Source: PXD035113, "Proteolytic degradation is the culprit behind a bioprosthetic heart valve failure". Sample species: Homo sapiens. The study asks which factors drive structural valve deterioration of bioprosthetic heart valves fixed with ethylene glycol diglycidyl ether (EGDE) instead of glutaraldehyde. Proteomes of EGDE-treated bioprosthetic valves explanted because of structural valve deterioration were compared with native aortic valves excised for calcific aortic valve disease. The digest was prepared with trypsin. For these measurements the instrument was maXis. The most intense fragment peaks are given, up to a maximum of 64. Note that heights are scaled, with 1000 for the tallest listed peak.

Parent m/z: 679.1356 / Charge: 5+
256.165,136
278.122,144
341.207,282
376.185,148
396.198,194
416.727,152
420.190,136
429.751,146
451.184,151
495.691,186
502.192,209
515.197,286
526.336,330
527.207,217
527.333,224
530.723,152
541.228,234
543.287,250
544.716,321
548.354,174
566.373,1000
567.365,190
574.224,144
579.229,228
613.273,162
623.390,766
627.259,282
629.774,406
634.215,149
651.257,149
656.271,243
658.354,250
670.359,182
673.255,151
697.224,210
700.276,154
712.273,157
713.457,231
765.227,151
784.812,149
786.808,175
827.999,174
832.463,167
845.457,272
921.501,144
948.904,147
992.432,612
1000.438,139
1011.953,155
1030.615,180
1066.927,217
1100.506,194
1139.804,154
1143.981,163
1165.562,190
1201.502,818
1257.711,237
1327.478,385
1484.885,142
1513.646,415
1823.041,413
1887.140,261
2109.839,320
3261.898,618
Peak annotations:
y4: 526.336
y5: 623.390
y8: 1030.615
b8^2: 495.691
b5-18: 574.224
b6-17: 712.273
b11-17: 1327.478
Best hit: SC(cam)DKTHTC(cam)PPC(cam)PAPELLGGPSVFLFPPK(cam)PK
Certainty: speculative
Precursor neutral mass: 3390.642 Da